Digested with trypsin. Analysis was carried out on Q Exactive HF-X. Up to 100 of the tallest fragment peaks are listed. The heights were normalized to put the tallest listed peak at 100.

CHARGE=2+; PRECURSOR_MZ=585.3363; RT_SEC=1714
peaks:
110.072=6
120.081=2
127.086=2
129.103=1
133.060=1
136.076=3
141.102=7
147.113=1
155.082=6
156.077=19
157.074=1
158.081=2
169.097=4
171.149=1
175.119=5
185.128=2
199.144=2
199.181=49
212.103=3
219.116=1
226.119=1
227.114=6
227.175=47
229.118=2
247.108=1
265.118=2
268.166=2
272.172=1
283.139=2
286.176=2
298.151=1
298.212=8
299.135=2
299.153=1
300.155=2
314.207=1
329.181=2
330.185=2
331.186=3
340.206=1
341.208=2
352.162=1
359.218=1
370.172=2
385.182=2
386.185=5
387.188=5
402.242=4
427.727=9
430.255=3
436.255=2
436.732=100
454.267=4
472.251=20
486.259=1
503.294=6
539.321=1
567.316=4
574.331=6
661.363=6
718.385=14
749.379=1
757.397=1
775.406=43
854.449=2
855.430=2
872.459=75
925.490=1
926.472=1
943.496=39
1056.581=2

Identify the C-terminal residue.
R = arginine.

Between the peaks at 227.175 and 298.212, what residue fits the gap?
The residue matching the gap of 71.037 is alanine (A), residue mass 71.037.

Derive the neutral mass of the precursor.
The calculation (m/z − 1.00728) × 2 returns 1168.658 Da.

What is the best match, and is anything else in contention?
IIAPGGSATGGLR - very high

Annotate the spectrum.
175.119: y1 | 402.242: y4 | 503.294: y5 | 574.331: y6 | 661.363: y7 | 331.186: y7++ | 718.385: y8 | 775.406: y9 | 872.459: y10 | 436.732: y10++ | 943.496: y11 | 472.251: y11++ | 1056.581: y12 | 227.175: b2 | 298.212: b3 | 757.397: y9-H2O | 854.449: y10-H2O | 855.430: y10-NH3 | 427.727: y10-H2O++ | 925.490: y11-H2O | 926.472: y11-NH3 | 199.181: a2 | 127.086: internal-PG-CO | 141.102: internal-AP-CO | 155.082: internal-PG | 169.097: internal-AP | 185.128: internal-IA | 212.103: internal-PGG | 226.119: internal-APG | 283.139: internal-APGG | 299.135: internal-PGGS | 329.181: internal-TGGL | 370.172: internal-PGGSA

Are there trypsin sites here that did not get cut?
Zero.